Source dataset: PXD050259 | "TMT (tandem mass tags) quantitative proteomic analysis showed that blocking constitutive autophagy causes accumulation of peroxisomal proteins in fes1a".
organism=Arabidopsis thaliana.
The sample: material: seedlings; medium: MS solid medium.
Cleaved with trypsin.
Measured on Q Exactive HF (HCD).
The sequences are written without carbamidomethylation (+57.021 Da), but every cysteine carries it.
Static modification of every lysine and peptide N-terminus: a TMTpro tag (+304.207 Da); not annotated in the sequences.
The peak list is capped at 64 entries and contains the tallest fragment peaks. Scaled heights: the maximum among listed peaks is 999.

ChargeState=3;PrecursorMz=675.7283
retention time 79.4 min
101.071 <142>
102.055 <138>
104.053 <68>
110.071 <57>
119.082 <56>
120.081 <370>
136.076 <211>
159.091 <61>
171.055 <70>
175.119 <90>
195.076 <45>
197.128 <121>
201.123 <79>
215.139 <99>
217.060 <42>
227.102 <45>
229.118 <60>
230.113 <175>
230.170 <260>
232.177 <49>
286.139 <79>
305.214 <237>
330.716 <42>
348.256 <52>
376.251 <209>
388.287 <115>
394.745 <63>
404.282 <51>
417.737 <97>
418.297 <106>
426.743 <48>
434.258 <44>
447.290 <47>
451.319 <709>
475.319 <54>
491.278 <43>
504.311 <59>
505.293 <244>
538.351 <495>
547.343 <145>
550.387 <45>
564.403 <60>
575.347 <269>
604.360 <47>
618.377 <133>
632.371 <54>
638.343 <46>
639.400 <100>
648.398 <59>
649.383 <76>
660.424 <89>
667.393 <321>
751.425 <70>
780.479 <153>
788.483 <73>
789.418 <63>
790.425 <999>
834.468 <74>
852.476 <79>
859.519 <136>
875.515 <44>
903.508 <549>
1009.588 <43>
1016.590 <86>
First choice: AEIGDLITQLESK (almost certain, 99%)
Calculated mass: 2024.1651 Da
Error: -1.0 ppm
Explained intensity: 59%
Bond coverage: 10 of 12
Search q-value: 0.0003
Residues the ladder does not order: G4-D5, T8-Q9
Peak annotations:
101.071 <142> [immonium Q]
102.055 <138> [immonium E]
104.053 <68> [unassigned]
110.071 <57> [unassigned]
119.082 <56> [unassigned]
120.081 <370> [unassigned]
136.076 <211> [unassigned]
159.091 <61> [unassigned]
171.055 <70> [unassigned]
175.119 <90> [unassigned]
195.076 <45> [unassigned]
197.128 <121> [internal-IT-H2O]
201.123 <79> [internal-DL-CO]
215.139 <99> [internal-IT]
217.060 <42> [unassigned]
227.102 <45> [unassigned]
229.118 <60> [internal-DL]
230.113 <175> [internal-TQ]
230.170 <260> [unassigned]
232.177 <49> [unassigned]
286.139 <79> [internal-IGD]
305.214 <237> [intact tag]
330.716 <42> [unassigned]
348.256 <52> [a1]
376.251 <209> [b1]
388.287 <115> [unassigned]
394.745 <63> [unassigned]
404.282 <51> [unassigned]
417.737 <97> [unassigned]
418.297 <106> [unassigned]
426.743 <48> [unassigned]
434.258 <44> [unassigned]
447.290 <47> [unassigned]
451.319 <709> [y1]
475.319 <54> [unassigned]
491.278 <43> [unassigned]
504.311 <59> [unassigned]
505.293 <244> [b2]
538.351 <495> [y2]
547.343 <145> [unassigned]
550.387 <45> [unassigned]
564.403 <60> [unassigned]
575.347 <269> [unassigned]
604.360 <47> [unassigned]
618.377 <133> [b3]
632.371 <54> [unassigned]
638.343 <46> [unassigned]
639.400 <100> [unassigned]
648.398 <59> [unassigned]
649.383 <76> [y3-H2O]
660.424 <89> [unassigned]
667.393 <321> [y3]
751.425 <70> [unassigned]
780.479 <153> [y4]
788.483 <73> [unassigned]
789.418 <63> [unassigned]
790.425 <999> [b5]
834.468 <74> [unassigned]
852.476 <79> [unassigned]
859.519 <136> [unassigned]
875.515 <44> [a6]
903.508 <549> [b6]
1009.588 <43> [y6]
1016.590 <86> [b7]